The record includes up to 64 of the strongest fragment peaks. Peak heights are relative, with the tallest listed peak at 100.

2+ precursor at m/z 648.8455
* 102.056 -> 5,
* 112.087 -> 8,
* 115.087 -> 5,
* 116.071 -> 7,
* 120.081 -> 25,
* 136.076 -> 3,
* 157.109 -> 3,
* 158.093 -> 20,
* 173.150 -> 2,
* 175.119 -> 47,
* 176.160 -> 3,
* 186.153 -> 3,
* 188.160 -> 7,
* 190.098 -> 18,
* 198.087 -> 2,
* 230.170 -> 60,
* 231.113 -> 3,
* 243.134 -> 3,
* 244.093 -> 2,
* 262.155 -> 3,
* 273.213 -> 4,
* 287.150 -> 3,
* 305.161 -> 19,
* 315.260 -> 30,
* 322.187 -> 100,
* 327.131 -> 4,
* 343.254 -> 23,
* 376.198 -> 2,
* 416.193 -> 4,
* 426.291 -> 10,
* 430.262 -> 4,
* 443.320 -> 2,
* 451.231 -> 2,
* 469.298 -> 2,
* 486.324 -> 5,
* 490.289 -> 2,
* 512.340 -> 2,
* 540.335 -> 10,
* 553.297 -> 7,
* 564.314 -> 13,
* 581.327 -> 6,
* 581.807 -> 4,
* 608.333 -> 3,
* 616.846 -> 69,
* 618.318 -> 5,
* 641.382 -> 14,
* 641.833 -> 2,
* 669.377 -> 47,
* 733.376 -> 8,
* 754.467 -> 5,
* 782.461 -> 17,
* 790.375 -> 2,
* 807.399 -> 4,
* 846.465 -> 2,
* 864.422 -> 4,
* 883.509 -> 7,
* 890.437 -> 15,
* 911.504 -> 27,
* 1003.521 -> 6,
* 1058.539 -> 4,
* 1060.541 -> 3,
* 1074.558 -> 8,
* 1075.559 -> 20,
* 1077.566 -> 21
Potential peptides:
1. [TMT6plex]-LM[Oxidation]NEIEFR, 99%
Modifications: a TMT 6/10/11-plex tag on the N-terminus and oxidation on M2 | Elemental formula: C54[13C]4H94N13[15N]O17S | Calculated monoisotopic mass: 1295.6747 Da | Error: +1.4 ppm | Matched intensity: 73% | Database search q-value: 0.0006 | Species: Mus musculus | Precursor neutral mass: 1295.676 Da | Residues the ladder does not order: N3-E4
Assigned peaks: y1 (175.12); y2 (322.19); y3 (451.23); y4 (564.31); y6 (807.40); b1 (343.25); b2 (490.29); b4 (733.38); b5 (846.47); y1-H2O (157.11); y1-NH3 (158.09); y2-NH3 (305.16); y6-NH3 (790.38); y7-CH4SO (890.44); b2-CH4SO (426.29); b3-CH4SO (540.34); b4-CH4SO (669.38); b5-CH4SO (782.46); b6-CH4SO (911.50); a1 (315.26); p-CH4SO(2+) (616.85); immonium E (102.06); immonium R-NH3 (112.09); immonium F (120.08); intact tag (230.17)

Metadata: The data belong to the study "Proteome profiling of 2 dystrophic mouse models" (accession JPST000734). The analysed material came from Mus musculus. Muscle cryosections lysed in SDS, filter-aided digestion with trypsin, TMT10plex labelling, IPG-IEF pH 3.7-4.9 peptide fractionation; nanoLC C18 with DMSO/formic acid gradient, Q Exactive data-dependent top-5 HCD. Proteolysis was carried out with trypsin. Fragmentation by HCD; spectra measured on Q Exactive.